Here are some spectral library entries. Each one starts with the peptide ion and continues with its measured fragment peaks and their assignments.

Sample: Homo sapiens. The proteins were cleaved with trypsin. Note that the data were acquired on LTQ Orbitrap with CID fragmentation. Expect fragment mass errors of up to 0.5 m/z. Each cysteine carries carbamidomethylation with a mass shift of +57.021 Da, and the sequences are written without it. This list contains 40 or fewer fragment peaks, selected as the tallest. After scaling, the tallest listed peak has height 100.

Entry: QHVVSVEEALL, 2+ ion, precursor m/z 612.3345
245.21=8% (y_2)
330.11=6%
445.36=10% (y_4)
446.30=10% (b_4-H2O)
447.47=11%
454.69=18%
464.22=7% (b_4)
476.24=8%
481.28=28%
481.96=23%
483.12=16%
483.79=8%
488.18=11%
490.19=94% (b_9²⁺)
490.82=30%
497.32=18%
524.08=21%
529.18=6%
532.86=37%
537.64=29%
538.41=39%
544.83=6%
546.87=94% (b_10²⁺)
551.33=7% (b_5)
574.28=11% (y_5)
576.07=6%
580.54=7%
629.34=7%
650.45=17% (b_6)
779.45=9% (b_7)
908.47=12% (b_8)
961.62=7% (b_9-H2O)
962.45=23% (b_9-NH3)
963.41=10% (b_9-NH3 M+1)
975.38=9%
979.35=100% (b_9)
980.46=29% (b_9 M+1)
993.31=19%
1075.57=7% (b_10-NH3)
1092.45=7% (b_10)
Posterior probability: 0.99

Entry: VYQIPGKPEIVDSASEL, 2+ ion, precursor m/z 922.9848
391.12=17% (b_3)
504.12=16% (b_4)
571.26=6%
622.28=15%
671.14=7% (y_13²⁺)
702.21=9% (y_7-H2O)
711.96=7%
720.20=9% (y_7)
721.25=17%
739.28=12%
740.38=12%
749.35=6% (b_14²⁺)
757.28=29%
758.30=7%
792.78=8% (b_15²⁺)
834.54=6%
836.42=10%
839.28=9%
848.58=37% (b_16-H2O²⁺)
857.61=64% (b_16²⁺)
976.47=6%
1059.45=14% (y_10)
1060.42=7% (y_10 M+1)
1125.41=16% (b_10)
1126.51=7% (b_10 M+1)
1192.42=8%
1210.47=9%
1224.54=24% (b_11)
1225.54=12% (b_11 M+1)
1323.42=13%
1324.50=7%
1339.54=12% (b_12)
1340.96=27%
1341.60=100% (y_13)
1342.58=67% (y_13 M+1)
1426.67=7% (b_13)
1454.66=9% (y_14)
1497.64=16% (b_14)
1498.66=13% (b_14 M+1)
1584.77=9% (b_15)
Posterior probability: 0.99